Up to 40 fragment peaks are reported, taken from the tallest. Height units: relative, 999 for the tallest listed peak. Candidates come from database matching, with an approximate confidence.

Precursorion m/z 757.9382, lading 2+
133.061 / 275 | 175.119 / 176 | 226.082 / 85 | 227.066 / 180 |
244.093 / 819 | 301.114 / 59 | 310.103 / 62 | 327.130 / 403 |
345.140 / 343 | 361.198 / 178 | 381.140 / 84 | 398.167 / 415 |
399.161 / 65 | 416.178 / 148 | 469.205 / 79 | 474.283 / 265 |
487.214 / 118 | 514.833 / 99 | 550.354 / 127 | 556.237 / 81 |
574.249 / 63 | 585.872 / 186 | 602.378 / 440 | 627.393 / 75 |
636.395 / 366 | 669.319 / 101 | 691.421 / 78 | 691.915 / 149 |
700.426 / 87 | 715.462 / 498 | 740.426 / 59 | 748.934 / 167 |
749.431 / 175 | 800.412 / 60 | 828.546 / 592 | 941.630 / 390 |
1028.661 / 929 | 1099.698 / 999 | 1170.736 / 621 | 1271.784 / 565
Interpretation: DQTAASLLIKLWR [high]
Elemental formula: C69H115N19O19 | Monoisotopic mass: 1513.8617 Da | Share of listed intensity explained: 94% | Backbone bonds with an ion: 12 of 12 | Neutral mass: 1513.862 Da
Labelled peaks: 175.119 = y1, 226.082 = b2-H2O, 227.066 = b2-NH3, 244.093 = b2, 327.130 = b3-H2O, 345.140 = b3, 361.198 = y2, 398.167 = b4-H2O, 416.178 = b4, 469.205 = b5-H2O, 474.283 = y3, 487.214 = b5, 514.833 = y8^2, 550.354 = y9^2, 556.237 = b6-H2O, 574.249 = b6, 585.872 = y10^2, 602.378 = y4, 627.393 = y11-H2O^2, 636.395 = y11^2, 669.319 = b7-H2O, 691.421 = y12-H2O^2, 691.915 = y12-NH3^2, 700.426 = y12^2, 715.462 = y5, 748.934 = prec-H2O^2, 749.431 = prec-NH3^2, 800.412 = b8, 828.546 = y6, 941.630 = y7, 1028.661 = y8, 1099.698 = y9, 1170.736 = y10, 1271.784 = y11

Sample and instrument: Recorded for this sample: run type: standard. Fragmentation type: HCD. Origin: chemical peptide synthesis.